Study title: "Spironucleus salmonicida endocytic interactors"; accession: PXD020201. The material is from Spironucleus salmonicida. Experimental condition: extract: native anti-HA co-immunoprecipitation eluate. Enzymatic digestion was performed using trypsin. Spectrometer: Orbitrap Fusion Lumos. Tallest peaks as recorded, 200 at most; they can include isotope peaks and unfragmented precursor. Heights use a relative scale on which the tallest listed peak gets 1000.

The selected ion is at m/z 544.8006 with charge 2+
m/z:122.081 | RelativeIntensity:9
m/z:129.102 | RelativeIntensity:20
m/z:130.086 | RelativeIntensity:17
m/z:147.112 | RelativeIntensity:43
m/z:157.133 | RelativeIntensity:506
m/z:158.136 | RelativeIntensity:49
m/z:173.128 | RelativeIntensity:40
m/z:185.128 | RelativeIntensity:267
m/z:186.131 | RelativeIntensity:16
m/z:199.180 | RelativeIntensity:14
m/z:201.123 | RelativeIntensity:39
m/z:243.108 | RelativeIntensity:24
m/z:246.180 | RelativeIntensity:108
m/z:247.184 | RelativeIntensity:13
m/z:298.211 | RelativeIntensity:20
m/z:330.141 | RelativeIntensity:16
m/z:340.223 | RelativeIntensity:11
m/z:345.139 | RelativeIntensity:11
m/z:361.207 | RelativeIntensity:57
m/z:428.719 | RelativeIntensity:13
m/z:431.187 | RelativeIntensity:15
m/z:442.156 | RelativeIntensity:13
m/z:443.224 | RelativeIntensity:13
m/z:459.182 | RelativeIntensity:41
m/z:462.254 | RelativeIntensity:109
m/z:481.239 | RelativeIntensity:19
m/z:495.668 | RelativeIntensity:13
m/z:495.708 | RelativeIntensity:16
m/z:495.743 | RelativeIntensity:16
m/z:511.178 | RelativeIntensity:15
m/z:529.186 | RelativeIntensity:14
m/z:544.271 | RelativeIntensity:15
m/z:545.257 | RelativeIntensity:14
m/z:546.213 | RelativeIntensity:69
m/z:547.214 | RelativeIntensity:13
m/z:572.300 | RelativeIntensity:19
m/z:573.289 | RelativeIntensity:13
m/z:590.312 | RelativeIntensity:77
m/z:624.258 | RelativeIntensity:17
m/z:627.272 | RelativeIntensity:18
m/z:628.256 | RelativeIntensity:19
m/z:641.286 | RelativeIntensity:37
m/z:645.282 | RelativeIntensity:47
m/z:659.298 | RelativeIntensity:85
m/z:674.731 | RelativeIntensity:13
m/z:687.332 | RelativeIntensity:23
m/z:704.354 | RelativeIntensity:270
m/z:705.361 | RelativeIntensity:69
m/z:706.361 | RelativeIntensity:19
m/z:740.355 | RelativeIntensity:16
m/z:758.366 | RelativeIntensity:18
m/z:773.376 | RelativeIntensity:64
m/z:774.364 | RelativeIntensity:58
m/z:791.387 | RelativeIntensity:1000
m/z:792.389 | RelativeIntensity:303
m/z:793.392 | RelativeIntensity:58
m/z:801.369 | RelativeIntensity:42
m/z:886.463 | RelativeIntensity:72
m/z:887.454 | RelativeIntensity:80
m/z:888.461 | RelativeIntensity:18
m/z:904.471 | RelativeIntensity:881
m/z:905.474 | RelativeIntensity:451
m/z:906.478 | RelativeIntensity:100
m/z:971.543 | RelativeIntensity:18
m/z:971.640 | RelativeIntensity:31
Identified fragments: 147.11 y1 +K | 246.18 y2 +V | 361.21 y3 +D | 462.25 y4 +T | 590.31 y5 +Q | 704.35 y6 +N | 791.39 y7 +S | 904.47 y8 +L | 185.13 b2 +AI | 298.21 b3 +L | 129.10 y1-H2O | 130.09 y1-NH3 | 572.30 y5-H2O | 573.29 y5-NH3 | 687.33 y6-NH3 | 773.38 y7-H2O | 774.36 y7-NH3 | 886.46 y8-H2O | 157.13 a2 | 173.13 LS-CO internal | 201.12 LS internal | 243.11 NQ internal | 330.14 SNQ internal | 345.14 QTD internal | 431.19 SNQT internal | 443.22 LSNQ internal | 459.18 NQTD internal | 158.14 a2 isotope | 186.13 b2 isotope | 247.18 y2 isotope | 705.36 y6 isotope | 706.36 y6 2nd isotope | 792.39 y7 isotope | 793.39 y7 2nd isotope | 905.47 y8 isotope | 906.48 y8 2nd isotope
Candidate: AILSNQTDVK [99%]
PTMs: none; Chemical formula: C46H81N13O17; Precursor error: -0.6 ppm; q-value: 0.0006; Source protein: Long chain fatty acid CoA ligase (SS50377_17341, V6LQK5); Residues: 225-234; Order not fixed by the main ion series: A1-I2